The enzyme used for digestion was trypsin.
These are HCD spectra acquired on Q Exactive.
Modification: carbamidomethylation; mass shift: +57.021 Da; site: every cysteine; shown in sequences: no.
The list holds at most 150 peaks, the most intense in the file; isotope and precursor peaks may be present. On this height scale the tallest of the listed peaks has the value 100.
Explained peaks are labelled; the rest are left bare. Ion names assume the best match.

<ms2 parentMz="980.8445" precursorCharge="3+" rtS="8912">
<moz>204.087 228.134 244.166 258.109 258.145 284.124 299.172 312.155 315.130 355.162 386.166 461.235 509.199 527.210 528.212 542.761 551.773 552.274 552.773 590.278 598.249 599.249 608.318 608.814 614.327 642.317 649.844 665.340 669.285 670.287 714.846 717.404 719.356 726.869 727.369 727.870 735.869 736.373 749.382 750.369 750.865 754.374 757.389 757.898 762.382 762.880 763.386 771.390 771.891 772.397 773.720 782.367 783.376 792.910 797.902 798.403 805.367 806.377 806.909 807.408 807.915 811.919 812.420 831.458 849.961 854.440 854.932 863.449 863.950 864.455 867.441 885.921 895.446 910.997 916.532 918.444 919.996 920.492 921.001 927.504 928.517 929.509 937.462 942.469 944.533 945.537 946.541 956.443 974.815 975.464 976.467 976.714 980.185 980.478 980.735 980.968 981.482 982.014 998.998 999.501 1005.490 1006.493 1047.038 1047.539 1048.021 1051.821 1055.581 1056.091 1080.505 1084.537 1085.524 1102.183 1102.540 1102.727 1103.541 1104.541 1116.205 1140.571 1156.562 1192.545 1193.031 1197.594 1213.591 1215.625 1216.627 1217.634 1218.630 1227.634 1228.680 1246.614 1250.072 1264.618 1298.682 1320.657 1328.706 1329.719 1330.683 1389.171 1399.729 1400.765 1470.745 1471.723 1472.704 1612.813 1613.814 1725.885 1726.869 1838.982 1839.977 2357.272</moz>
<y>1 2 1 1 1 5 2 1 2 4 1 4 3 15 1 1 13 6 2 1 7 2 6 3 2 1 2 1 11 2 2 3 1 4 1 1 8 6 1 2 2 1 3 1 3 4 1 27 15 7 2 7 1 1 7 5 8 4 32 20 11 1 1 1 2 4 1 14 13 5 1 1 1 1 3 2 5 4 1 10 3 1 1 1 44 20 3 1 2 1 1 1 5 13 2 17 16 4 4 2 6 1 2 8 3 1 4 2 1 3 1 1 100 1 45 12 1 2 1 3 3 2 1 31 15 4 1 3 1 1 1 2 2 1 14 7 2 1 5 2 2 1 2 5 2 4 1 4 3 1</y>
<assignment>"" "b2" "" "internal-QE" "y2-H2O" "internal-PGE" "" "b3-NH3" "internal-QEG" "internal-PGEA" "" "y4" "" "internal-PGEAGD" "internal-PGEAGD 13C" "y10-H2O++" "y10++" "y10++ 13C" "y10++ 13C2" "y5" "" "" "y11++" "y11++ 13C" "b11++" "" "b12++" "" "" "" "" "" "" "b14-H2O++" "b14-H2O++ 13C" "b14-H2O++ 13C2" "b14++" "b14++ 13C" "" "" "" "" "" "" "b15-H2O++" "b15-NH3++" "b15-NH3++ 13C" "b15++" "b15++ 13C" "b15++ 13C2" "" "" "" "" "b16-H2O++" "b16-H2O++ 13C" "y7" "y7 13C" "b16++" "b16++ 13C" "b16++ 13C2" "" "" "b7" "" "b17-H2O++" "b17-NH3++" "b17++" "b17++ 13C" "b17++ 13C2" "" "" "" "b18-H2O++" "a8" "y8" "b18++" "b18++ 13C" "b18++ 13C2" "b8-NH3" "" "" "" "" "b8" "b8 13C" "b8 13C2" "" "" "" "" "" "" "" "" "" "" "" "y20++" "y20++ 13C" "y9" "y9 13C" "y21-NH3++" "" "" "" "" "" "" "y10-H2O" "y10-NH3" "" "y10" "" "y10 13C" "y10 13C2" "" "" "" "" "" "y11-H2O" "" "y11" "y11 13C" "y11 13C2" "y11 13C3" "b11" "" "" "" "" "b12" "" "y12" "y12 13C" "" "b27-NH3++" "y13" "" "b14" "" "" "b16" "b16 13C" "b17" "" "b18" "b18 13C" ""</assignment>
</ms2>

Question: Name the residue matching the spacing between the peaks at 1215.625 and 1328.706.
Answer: gap=113.081; residue=leucine or isoleucine (L/I); residue mass=113.084

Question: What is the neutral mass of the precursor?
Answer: The value is 2939.512 Da, the product of (m/z − 1.00728) and 3.

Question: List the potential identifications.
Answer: QVTQFRAIPGEAGDAAILPSLSQEGQEK
Chance of being right: 0.99

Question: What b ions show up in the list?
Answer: b2, b7, b8, b11, b12, b14, b15, b16, b17 and b18.